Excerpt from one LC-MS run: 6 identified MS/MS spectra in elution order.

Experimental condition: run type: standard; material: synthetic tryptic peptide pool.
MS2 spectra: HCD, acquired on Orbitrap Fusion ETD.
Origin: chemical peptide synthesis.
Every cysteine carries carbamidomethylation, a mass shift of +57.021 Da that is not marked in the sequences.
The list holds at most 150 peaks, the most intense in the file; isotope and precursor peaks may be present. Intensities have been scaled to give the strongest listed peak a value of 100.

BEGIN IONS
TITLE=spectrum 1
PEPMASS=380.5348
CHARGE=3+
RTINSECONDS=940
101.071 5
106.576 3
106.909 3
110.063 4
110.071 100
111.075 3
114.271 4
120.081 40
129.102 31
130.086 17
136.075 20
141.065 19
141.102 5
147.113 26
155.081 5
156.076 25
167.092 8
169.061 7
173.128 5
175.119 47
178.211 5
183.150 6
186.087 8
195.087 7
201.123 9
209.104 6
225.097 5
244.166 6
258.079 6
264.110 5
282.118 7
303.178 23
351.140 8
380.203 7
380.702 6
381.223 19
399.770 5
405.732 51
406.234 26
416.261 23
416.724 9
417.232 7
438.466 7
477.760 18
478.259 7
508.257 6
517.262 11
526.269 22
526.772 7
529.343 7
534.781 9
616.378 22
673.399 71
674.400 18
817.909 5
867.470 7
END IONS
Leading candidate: ANSGHGSLLQR
Confidence: 99%
Matched peaks:
mz,ion
110.071,Imm-H
673.399,y6
405.732,y7^2
175.119,y1
406.234,y7^2 M+1
303.178,y2
416.261,y3
526.269,y10-NH3^2
616.378,y5
674.400,y6 M+1
477.760,y9^2
201.123,SL internal
534.781,y10^2
186.087,b2
167.092,GH-CO internal
169.061,b2-NH3
478.259,y9^2 M+1
526.772,y10-NH3^2 M+1
529.343,y4
195.087,GH internal
282.118,SGH internal
264.110,SGH-H2O internal
225.097,b5-H2O^2
173.128,SL-CO internal
101.071,Imm-Q
111.075,Imm-H M+1

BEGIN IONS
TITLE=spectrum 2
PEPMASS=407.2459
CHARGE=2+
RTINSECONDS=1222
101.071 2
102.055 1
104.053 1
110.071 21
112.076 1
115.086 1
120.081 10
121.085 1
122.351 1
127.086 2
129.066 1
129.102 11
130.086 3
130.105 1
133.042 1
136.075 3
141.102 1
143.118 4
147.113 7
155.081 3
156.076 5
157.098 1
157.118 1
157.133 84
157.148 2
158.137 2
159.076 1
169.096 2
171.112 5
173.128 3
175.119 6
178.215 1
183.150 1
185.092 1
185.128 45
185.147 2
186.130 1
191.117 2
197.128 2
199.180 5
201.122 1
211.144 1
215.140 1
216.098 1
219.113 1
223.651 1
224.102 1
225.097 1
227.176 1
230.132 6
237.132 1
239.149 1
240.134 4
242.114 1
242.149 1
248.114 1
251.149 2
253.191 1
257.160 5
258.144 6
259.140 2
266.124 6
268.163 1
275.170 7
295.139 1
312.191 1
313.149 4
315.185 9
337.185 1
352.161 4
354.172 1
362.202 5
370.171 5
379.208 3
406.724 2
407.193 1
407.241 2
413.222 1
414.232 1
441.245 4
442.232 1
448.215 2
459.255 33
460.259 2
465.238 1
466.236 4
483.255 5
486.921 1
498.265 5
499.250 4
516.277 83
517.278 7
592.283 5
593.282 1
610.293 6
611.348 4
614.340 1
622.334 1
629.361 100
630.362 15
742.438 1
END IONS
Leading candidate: ALLGPSQK
Confidence: 99%
Matched peaks:
mz,ion
629.361,y6
157.133,a2
516.277,y5
185.128,b2
459.255,y4
630.362,y6 M+1
129.102,y1-H2O
315.185,y6^2
147.113,y1
275.170,y2
517.278,y5 M+1
230.132,y4^2
258.144,y2-NH3
370.171,GPSQ internal
362.202,y3
171.112,LG internal
498.265,y5-H2O
257.160,y2-H2O
199.180,LL-CO internal
611.348,y6-H2O
441.245,y4-H2O
313.149,PSQ internal
143.118,LG-CO internal
499.250,y5-NH3
130.086,y1-NH3
155.081,GP internal
127.086,GP-CO internal
101.071,Imm-Q
460.259,y4 M+1
158.137,a2 M+1
407.241,p^2
442.232,y4-NH3
186.130,b2 M+1
742.438,y7
227.176,LL internal
268.163,LGP internal
216.098,SQ internal
295.139,PSQ-H2O internal
185.092,PS internal
224.102,GPS-H2O internal
242.114,GPS internal
157.098,PS-CO internal
130.105,y1-H2O M+1

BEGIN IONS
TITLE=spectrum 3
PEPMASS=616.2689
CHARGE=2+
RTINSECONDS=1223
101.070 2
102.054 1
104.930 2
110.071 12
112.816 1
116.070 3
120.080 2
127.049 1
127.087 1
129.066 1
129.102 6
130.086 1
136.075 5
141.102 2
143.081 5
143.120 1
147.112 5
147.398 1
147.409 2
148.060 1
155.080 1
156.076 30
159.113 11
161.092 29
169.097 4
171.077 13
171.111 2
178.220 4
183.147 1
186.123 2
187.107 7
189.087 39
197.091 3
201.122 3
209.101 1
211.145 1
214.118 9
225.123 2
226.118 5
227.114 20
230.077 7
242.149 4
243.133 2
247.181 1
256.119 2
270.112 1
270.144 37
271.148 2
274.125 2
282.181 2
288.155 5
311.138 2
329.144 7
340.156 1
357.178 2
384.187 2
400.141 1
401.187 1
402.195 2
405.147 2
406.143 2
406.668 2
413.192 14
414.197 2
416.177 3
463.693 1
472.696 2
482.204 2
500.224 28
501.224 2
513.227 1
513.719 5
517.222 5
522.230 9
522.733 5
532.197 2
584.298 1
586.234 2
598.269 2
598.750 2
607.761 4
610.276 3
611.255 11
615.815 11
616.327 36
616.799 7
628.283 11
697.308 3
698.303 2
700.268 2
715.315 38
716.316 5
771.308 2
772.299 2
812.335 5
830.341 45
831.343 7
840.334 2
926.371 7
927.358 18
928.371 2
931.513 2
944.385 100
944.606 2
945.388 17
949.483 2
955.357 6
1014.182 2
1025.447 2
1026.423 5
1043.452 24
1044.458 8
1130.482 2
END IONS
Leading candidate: TSVNDSQSWAH
Confidence: 99%
Matched peaks:
mz,ion
944.385,y8
830.341,y7
189.087,b2
715.315,y6
270.144,b3-H2O
156.076,y1
161.092,a2
500.224,y4
1043.452,y9
227.114,y2
927.358,y8-NH3
945.388,y8 M+1
413.192,y3
171.077,b2-H2O
110.071,Imm-H
159.113,SV-CO internal
628.283,y5
611.255,y5-NH3
214.118,VN internal
522.230,y9^2
1044.458,y9 M+1
831.343,y7 M+1
926.371,y8-H2O
187.107,SV internal
329.144,VND internal
230.077,ND internal
716.316,y6 M+1
1026.423,y9-NH3
288.155,b3
517.222,b5
812.335,y7-H2O
513.719,y9-NH3^2
522.733,y9^2 M+1
607.761,p-NH3^2
169.097,SV-H2O internal
610.276,y5-H2O
697.308,y6-H2O
416.177,SVND internal
501.224,y4 M+1
186.123,VN-CO internal
1130.482,y10
698.303,y6-H2O M+1
402.195,b4
928.371,y8-NH3 M+1
1025.447,y9-H2O
406.668,y7-H2O^2
472.696,y8^2
414.197,y3 M+1
271.148,b3-H2O M+1
101.070,Imm-Q
384.187,b4-H2O
513.227,y9-H2O^2
463.693,y8-H2O^2
209.101,y2-H2O

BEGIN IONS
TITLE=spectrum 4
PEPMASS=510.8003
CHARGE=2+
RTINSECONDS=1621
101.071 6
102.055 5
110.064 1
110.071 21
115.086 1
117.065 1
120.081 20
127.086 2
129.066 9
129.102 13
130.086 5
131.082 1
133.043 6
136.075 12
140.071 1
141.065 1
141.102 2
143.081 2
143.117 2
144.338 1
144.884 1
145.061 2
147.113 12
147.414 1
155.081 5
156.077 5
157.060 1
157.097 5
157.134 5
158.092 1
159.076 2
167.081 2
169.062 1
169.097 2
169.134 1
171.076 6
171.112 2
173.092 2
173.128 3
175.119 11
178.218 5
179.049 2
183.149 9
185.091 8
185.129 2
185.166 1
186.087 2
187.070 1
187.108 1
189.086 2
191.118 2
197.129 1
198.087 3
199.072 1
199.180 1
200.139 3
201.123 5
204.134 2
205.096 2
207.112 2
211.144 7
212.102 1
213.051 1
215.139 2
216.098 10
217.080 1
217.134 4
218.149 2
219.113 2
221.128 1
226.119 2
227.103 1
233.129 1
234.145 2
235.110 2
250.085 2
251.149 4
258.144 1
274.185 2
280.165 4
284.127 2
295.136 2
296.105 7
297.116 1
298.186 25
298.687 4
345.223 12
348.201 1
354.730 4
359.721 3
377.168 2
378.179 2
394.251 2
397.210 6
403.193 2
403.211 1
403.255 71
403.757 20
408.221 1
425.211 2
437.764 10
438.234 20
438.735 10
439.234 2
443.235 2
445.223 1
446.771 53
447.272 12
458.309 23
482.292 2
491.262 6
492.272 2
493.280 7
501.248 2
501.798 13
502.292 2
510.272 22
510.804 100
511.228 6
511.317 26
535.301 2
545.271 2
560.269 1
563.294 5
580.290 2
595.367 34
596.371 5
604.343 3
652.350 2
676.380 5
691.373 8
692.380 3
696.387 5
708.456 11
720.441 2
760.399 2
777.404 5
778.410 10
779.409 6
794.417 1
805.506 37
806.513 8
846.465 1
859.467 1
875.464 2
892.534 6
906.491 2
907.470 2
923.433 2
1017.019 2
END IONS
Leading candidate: GASPLHLAVR
Confidence: 99%
Matched peaks:
mz,ion
510.804,p^2
403.255,y7^2
446.771,y8^2
805.506,y7
595.367,y5
298.186,y5^2
458.309,y4
110.071,Imm-H
403.757,y7^2 M+1
501.798,p-H2O^2
447.272,y8^2 M+1
345.223,y3
708.456,y6
175.119,y1
437.764,y8-H2O^2
216.098,b3
183.149,PL-CO internal
129.066,b2
806.513,y7 M+1
185.091,SP internal
211.144,PL internal
892.534,y8
101.071,a2
596.371,y5 M+1
157.097,SP-CO internal
563.294,b6
157.134,LA-CO internal
676.380,b7
251.149,LH internal
298.687,y5^2 M+1
354.730,y6^2
198.087,b3-H2O
185.129,LA internal
295.136,b4-H2O
171.112,AV internal
143.117,AV-CO internal
535.301,a6
482.292,y9^2
159.076,AS internal
167.081,SP-H2O internal
502.292,p-NH3^2
274.185,y2
408.221,b5-H2O
158.092,y1-NH3
131.082,AS-CO internal
348.201,PLH internal
141.065,AS-H2O internal

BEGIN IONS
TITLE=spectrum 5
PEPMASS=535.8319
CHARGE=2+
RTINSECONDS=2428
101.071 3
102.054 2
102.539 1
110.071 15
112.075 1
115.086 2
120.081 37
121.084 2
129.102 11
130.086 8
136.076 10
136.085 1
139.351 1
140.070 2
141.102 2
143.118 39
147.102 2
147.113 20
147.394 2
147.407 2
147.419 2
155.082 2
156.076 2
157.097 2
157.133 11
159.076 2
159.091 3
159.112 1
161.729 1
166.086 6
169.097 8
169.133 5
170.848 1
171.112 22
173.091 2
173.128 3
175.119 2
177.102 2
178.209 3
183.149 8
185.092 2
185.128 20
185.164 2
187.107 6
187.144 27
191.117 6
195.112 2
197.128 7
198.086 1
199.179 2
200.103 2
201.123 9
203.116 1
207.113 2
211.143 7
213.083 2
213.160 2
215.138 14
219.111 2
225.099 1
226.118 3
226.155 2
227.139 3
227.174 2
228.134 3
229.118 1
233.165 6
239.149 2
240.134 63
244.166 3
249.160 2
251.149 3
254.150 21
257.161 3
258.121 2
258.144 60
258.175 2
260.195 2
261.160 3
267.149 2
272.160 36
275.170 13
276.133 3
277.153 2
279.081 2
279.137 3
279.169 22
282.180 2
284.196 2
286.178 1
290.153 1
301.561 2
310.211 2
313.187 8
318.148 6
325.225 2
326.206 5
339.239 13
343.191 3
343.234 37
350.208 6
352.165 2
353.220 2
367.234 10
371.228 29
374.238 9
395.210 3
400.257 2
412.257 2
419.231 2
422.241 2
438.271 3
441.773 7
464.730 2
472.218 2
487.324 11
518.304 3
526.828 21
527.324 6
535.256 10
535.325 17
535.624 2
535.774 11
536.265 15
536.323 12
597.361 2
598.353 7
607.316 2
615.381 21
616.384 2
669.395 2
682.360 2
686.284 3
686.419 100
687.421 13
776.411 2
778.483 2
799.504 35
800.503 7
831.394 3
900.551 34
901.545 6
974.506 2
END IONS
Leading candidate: GLTLAQLVQK
Confidence: 99%
Matched peaks:
mz,ion
686.419,y6
258.144,y2-NH3
143.118,a2
272.160,b3
799.504,y7
900.551,y8
187.144,LT-CO internal
171.112,b2
526.828,p-H2O^2
254.150,b3-H2O
615.381,y5
185.128,LA internal
147.113,y1
215.138,LT internal
275.170,y2
687.421,y6 M+1
129.102,y1-H2O
487.324,y4
157.133,LA-CO internal
367.234,b4-H2O
374.238,y3
130.086,y1-NH3
313.187,LAQ internal
598.353,y5-NH3
441.773,y8-H2O^2
197.128,LT-H2O internal
800.503,y7 M+1
901.545,y8 M+1
527.324,p-H2O^2 M+1
228.134,VQ internal
257.161,y2-H2O
438.271,b5-H2O
244.166,a3
101.071,Imm-Q
400.257,y7^2
669.395,y6-NH3
185.164,LV-CO internal
200.103,AQ internal
412.257,AQLV internal
616.384,y5 M+1
213.160,LV internal
778.483,b8-H2O
286.178,TLA internal

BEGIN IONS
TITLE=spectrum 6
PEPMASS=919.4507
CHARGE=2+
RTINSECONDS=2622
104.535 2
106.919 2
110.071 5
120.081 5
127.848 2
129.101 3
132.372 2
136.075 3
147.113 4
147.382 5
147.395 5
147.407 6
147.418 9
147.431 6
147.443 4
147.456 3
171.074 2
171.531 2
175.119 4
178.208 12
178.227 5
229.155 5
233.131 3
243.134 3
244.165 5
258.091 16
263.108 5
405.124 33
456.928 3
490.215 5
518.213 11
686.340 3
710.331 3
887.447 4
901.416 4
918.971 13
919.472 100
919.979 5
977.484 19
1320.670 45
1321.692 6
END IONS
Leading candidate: PCM[+15.9949]IPFVPVAYDTSPK
Confidence: 90%
Matched peaks:
mz,ion
1320.670,y12
405.124,b3
977.484,y9
258.091,b2
518.213,b4
1321.692,y12 M+1
244.165,y2
490.215,a4
120.081,Imm-F
887.447,p-CH4SO^2
147.113,y1
136.075,Imm-Y
710.331,y6
129.101,y1-H2O